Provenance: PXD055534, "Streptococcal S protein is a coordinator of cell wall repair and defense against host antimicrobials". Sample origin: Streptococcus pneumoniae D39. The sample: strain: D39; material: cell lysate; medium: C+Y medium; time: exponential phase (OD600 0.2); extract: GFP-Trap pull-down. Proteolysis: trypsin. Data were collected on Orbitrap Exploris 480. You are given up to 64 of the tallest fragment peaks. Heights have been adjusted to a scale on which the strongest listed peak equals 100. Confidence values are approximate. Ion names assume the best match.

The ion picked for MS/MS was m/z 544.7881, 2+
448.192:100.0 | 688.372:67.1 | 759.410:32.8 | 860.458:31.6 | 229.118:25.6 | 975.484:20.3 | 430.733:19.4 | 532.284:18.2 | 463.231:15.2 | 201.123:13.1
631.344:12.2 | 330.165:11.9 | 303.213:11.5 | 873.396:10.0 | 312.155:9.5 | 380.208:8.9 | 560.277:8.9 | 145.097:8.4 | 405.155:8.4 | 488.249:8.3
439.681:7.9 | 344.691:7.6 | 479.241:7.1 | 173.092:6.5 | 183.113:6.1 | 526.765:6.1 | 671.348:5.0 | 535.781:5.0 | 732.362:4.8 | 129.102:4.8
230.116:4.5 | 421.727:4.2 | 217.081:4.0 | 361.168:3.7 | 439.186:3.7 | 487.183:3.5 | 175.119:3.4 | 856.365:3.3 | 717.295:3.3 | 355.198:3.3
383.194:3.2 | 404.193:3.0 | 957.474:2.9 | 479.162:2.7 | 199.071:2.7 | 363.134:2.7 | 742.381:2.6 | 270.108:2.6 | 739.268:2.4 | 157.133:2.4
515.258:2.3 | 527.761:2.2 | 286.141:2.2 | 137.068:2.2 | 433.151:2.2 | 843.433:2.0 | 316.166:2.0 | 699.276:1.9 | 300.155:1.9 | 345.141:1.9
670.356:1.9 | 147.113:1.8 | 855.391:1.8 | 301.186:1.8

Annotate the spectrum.
147.113 y1, 303.213 y2, 532.284 y4, 631.344 y5, 688.372 y6, 344.691 y6(2+), 759.410 y7, 380.208 y7(2+), 860.458 y8, 430.733 y8(2+), 975.484 y9, 488.249 y9(2+), 229.118 b2, 330.165 b3, 129.102 y1-18, 515.258 y4-17, 670.356 y6-18, 742.381 y7-17, 843.433 y8-17, 421.727 y8-18(2+), 957.474 y9-18, 479.241 y9-18(2+), 312.155 b3-18, 383.194 b4-18, 201.123 a2, 535.781 precursor-18(2+), 145.097 internal TA-28, 173.092 internal TA, 199.071 internal DT-18, 217.081 internal DT, 345.141 internal DTAG

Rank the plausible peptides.
1) LDTAGVNDRK - 0.99

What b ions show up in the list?
b2 and b3.

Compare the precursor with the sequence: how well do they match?
The calculated m/z equals 544.7884; accordingly, the error equals -0.5 ppm.

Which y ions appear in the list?
y1, y2, y4, y5, y6, y7, y8 and y9.